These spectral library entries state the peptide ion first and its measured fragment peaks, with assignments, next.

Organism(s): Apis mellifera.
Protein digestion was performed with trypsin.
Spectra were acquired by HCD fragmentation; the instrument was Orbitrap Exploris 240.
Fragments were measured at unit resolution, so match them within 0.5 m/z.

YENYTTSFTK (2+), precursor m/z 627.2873
peak 120.1 I=9 "F immonium" / peak 129.2 I=13 "y1-H2O" / peak 130.2 I=9 / peak 136.2 I=100 / peak 137.2 I=6 /
peak 147.2 I=14 "y1" / peak 173.2 I=5 / peak 175.2 I=10 / peak 185.2 I=10 / peak 186.2 I=6 /
peak 199.2 I=6 / peak 201.2 I=5 / peak 202.2 I=8 / peak 203.2 I=8 / peak 212.2 I=6 /
peak 213.2 I=6 / peak 214.2 I=5 / peak 219.2 I=5 / peak 230.2 I=14 "y2-H2O" / peak 231.2 I=11 /
peak 233.2 I=5 / peak 244.2 I=6 / peak 248.2 I=14 "y2" / peak 249.2 I=6 / peak 250.2 I=7 /
peak 251.2 I=17 / peak 265.2 I=36 "a2" / peak 272.2 I=5 / peak 278.2 I=6 / peak 293.2 I=17 "b2" /
peak 395.4 I=8 "y3" / peak 407.2 I=8 "b3" / peak 445.3 I=5 / peak 482.4 I=9 "y4" / peak 583.3 I=12 "y5" /
peak 684.4 I=12 "y6" / peak 847.5 I=6 "y7" / peak 961.6 I=12 "y8" / peak 962.5 I=6 "y8 iso1" / peak 977.5 I=6
Assignment confidence: 99%

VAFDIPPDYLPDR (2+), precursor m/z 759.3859
peak 129.2 I=18 / peak 130.3 I=14 / peak 136.2 I=30 "Y immonium" / peak 143.2 I=26 "a2" / peak 159.2 I=13 /
peak 169.2 I=25 / peak 171.2 I=52 "b2" / peak 175.2 I=33 "y1" / peak 183.2 I=20 / peak 185.3 I=20 /
peak 187.2 I=18 / peak 199.2 I=14 / peak 201.2 I=23 / peak 203.1 I=16 / peak 211.3 I=26 /
peak 213.2 I=17 / peak 214.2 I=19 / peak 215.2 I=21 / peak 228.2 I=13 / peak 229.2 I=20 /
peak 245.2 I=14 / peak 263.1 I=27 / peak 282.3 I=19 / peak 334.2 I=42 / peak 335.2 I=19 /
peak 370.2 I=15 "y3-NH3" / peak 376.2 I=15 / peak 387.3 I=22 "y3" / peak 413.3 I=15 / peak 419.3 I=14 /
peak 433.3 I=29 "b4" / peak 434.3 I=20 / peak 487.4 I=29 / peak 663.4 I=36 "y5" / peak 664.4 I=26 /
peak 875.5 I=17 "y7" / peak 876.5 I=17 / peak 972.5 I=62 "y8" / peak 973.6 I=100 / peak 974.5 I=35
Assignment confidence: 99%